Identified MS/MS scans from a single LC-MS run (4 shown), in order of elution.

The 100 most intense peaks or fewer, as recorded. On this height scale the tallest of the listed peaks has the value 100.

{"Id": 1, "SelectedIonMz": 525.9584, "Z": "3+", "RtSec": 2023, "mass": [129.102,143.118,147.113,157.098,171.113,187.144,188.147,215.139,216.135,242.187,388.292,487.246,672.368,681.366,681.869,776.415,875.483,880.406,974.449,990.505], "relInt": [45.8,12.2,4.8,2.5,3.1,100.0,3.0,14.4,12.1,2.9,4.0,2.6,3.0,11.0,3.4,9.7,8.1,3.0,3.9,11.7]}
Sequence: TLGVSKDVSDADLKK (fairly confident, 90%)
Elemental formula: C67H118N18O25; Theoretical neutral mass: 1574.8516 Da; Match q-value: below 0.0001; Residues whose order the peaks leave open: T1-L2, G3-K6, S9-D12, L13-K14
Fragment matches: y1 147.11 | y3 388.29 | y7 776.42 | y8 875.48 | y9 990.51 | y13^2+ 681.37 | b2 215.14 | y1-H2O 129.10 | y9-NH3^2+ 487.25 | a2 187.14 | internal-LG-CO 143.12 | internal-GV 157.10 | internal-LG 171.11 | internal-SK 216.14 | internal-LK 242.19 | a2 iso1 188.15 | y13^2+ iso1 681.87

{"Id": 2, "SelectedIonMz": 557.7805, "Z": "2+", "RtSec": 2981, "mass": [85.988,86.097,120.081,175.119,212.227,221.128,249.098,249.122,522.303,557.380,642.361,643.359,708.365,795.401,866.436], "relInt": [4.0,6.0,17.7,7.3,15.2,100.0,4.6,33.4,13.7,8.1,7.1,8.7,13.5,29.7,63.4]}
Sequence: TFASGEIYAR (confident, 99%)
Elemental formula: C50H75N13O16; Theoretical neutral mass: 1113.5455 Da; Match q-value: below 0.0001; Protein: Ribose-phosphate diphosphokinase (NMQ05_06000, A0ACD4B9B2); Position in protein: 58-67; Residues whose order the peaks leave open: T1-F2, G5-E6, I7-A9
Fragment matches: y1 175.12 | y4 522.30 | y6 708.37 | y7 795.40 | y8 866.44 | b2 249.12 | a2 221.13 | imm. L/I 86.10 | imm. F 120.08

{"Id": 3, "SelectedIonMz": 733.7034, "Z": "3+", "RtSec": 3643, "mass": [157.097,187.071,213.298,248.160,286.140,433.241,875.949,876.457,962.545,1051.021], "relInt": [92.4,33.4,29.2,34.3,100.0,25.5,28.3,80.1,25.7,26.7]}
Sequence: VGEYTETDSVRPLGVYGQTK (fairly confident, 90%)
Elemental formula: C96H151N25O34; Theoretical neutral mass: 2198.0855 Da; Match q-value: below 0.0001; Residues whose order the peaks leave open: V1-G2, T5-Y16, G17-Q18, T19-K20
Fragment matches: y2 248.16 | y4 433.24 | y16^2+ 875.95 | b2 157.10 | b3 286.14 | internal-GE 187.07

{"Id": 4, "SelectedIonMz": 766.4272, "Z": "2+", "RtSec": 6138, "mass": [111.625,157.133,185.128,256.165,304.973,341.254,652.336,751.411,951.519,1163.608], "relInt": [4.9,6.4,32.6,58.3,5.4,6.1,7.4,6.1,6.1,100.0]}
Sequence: LAALPDTVVAYVSGR (fairly confident, 90%)
Elemental formula: C69H114N18O21; Theoretical neutral mass: 1530.8406 Da; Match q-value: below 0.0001; Protein: Trehalose 6-phosphate phosphatase (otsB, A0AAD3X4K7); Position in protein: 56-70; Residues whose order the peaks leave open: L1-A2, P5-D6, T7-V8, A10-R15
Fragment matches: y6 652.34 | y7 751.41 | y9 951.52 | y11 1163.61 | b2 185.13 | b3 256.17 | a2 157.13

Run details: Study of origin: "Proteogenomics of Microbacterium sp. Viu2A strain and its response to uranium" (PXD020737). Derived from Microbacterium sp. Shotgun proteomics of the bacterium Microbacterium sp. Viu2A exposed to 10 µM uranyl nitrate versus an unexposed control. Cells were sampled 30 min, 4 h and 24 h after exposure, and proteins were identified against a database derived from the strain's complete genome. Experimental condition: strain: Viu2A. Protease used: trypsin. Instrument = Q Exactive HF.